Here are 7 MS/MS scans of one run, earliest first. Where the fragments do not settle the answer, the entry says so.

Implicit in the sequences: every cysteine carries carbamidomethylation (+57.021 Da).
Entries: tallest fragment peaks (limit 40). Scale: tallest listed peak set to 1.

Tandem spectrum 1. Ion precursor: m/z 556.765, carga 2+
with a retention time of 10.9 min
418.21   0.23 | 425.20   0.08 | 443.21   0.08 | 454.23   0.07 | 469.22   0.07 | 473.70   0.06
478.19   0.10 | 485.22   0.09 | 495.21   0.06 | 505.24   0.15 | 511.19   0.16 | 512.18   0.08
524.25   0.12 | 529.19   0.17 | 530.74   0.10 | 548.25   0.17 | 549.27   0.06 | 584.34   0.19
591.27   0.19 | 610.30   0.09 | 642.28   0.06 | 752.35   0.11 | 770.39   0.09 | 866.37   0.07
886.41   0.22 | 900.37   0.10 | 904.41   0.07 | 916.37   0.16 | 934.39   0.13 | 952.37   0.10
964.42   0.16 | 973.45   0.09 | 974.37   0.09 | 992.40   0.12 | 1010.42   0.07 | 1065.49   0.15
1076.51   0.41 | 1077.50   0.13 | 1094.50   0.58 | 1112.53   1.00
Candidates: no confident match

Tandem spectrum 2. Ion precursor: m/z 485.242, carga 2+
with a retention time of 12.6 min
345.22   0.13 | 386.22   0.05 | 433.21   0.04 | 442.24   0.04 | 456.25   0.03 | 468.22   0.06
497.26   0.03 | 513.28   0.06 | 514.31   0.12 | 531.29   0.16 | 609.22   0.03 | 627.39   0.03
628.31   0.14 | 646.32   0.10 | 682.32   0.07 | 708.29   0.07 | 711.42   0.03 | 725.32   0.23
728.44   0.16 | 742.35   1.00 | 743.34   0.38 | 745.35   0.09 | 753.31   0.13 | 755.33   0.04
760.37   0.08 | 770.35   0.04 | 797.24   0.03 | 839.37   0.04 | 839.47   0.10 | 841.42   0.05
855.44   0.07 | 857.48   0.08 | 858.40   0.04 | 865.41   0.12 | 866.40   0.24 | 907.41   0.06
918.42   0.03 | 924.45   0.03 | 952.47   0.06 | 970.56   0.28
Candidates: unknown

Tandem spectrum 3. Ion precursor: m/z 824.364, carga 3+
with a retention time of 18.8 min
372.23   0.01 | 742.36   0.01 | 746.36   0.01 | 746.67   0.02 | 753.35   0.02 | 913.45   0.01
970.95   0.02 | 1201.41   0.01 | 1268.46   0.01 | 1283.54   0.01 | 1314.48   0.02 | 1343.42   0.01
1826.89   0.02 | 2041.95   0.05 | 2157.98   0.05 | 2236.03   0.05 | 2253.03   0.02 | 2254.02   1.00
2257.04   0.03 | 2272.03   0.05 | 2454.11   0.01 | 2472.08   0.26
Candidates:
1) GCPDTDGDGIADKDDKCPT(-h2o)VAGPK [0.10]
2) GCPDTDGDGIADKD(-h2o)DKCPTVAGPK [0.10]
3) GCPDTDGDGIAD(-h2o)KDDKCPTVAGPK [0.10]
4) GCPDTDGDGIADKDD(-h2o)KCPTVAGPK [0.10]
Assignments under the best match: y4 = 372.23; y14²⁺ = 742.36; y18²⁺ = 913.45; y19²⁺ = 970.95; y20 = 2041.95; y22-H2O = 2236.03; y22 = 2254.02

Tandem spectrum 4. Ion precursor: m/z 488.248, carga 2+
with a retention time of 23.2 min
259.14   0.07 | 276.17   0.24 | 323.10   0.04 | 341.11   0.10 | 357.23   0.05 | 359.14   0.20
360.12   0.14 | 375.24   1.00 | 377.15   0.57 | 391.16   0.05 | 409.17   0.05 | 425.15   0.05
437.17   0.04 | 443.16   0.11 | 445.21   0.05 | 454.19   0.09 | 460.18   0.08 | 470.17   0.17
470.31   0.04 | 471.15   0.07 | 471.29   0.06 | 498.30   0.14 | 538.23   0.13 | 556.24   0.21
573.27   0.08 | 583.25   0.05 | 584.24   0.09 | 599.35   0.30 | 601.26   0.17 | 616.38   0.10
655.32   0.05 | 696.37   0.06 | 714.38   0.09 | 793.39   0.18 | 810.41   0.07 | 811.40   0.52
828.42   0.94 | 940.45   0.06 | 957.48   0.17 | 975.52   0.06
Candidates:
1) FNDQ(-nh3)LVTR [0.55]
2) FN(-nh3)DQLVTR [0.15]
Assignments under the best match: y2-NH3 = 259.14; y2 = 276.17; int(NDQ(-nh3)) = 341.11; y3-H2O = 357.23; b3-H2O = 359.14; b3-NH3 = 360.12; y3 = 375.24; b3 = 377.15; int(NDQ(-nh3)L) = 454.19; b4-H2O = 470.17; y4-H2O = 470.31; b4-NH3 = 471.15; y4-NH3 = 471.29; a5 = 573.27; b5-H2O = 583.25; b5-NH3 = 584.24; y5 = 599.35; b5 = 601.26; y6-H2O = 696.37; y6 = 714.38; y7-H2O = 810.41; y7-NH3 = 811.40; y7 = 828.42

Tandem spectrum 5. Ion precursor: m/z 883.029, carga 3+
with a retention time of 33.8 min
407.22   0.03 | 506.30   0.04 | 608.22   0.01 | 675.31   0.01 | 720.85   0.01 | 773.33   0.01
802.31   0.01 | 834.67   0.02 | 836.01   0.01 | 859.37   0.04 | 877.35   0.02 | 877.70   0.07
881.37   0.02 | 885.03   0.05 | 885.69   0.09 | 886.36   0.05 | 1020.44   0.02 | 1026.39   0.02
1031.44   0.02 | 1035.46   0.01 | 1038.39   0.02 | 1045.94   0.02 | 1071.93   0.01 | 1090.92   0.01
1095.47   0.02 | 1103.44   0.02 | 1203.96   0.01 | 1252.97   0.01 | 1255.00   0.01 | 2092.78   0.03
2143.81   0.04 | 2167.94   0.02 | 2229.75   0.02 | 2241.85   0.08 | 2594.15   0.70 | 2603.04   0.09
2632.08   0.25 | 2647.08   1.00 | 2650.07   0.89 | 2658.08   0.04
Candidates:
1) VVNDKPDFECMVEGHTDDVPYK with an iron(III) ion in place of three protons (+52.911 Da) (unlocalised) [0.40]
Assignments: y3 = 407.22; y4 = 506.30; parent-NH3³⁺ = 877.35; parent = 2647.08

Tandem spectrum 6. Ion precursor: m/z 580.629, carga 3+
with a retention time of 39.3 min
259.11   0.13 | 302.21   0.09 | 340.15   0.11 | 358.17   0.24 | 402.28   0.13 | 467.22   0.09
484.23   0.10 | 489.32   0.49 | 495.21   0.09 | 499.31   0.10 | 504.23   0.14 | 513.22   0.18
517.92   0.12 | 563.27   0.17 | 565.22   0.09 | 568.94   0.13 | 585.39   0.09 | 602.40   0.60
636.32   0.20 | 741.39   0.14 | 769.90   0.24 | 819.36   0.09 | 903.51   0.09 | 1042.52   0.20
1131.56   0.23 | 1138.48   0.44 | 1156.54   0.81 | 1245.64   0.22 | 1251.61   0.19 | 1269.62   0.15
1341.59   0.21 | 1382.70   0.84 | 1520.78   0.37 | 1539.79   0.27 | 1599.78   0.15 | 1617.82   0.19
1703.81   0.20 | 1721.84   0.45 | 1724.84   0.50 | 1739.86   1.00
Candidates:
1) SNGVILDNWDLSVKR plus an aluminium ion in place of three protons (+23.958 Da), site not determined [0.90]
From protein: Chemotaxis protein MotB (SAMN05444388_11065, A0A1M5SNU0)
Assignments: b3 = 259.11; b4 = 358.17; y3 = 402.28; y4 = 489.32; y5 = 602.40; y6 = 741.39; y13²⁺ = 769.90; b10 = 1138.48; y9 = 1156.54; y10-H2O = 1251.61; y10 = 1269.62; y11 = 1382.70; y13-H2O = 1520.78; parent = 1739.86

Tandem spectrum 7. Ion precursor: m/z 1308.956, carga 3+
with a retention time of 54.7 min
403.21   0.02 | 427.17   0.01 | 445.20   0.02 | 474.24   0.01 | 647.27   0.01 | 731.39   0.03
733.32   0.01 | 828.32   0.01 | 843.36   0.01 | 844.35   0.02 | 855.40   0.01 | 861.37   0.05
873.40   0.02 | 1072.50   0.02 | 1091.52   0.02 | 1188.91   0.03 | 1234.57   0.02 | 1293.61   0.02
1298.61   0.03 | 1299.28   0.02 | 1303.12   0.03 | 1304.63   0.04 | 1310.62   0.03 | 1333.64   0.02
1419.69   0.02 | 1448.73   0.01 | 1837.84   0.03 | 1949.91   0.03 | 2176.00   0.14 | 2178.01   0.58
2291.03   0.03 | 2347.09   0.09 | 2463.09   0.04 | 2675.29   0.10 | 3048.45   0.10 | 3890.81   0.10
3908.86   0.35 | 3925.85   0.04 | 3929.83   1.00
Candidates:
1) GNSSVSNSQPLYVIDGIPM(ox)LN(deam)SGSGQPNDTFGSLAGGNR [0.30]
2) GNSSVSNSQPLYVIDGIPM(ox)LNSGSGQPNDTFGSLAGGNR isolated at M+1 [0.10]
3) GNSSVSNSQPLYVIDGIPM(ox)LNSGSGQ(deam)PNDTFGSLAGGNR [0.10]
4) GNSSVSNSQPLYVIDGIPM(ox)LNSGSGQPN(deam)DTFGSLAGGNR [0.05]
Assignments under the best match: y4 = 403.21; b5 = 445.20; y5 = 474.24; y8 = 731.39; b8 = 733.32; b9-H2O = 843.36; b9-NH3 = 844.35; b9 = 861.37; b12 = 1234.57; b13 = 1333.64; y20 = 1949.91; y22-H2O = 2176.00; y24-NH3 = 2347.09

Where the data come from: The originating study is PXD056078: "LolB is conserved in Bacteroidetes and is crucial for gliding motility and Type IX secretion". The biological source of the sample is Flavobacterium johnsoniae. For digestion, trypsin was used. Acquisition instrument: timsTOF Pro.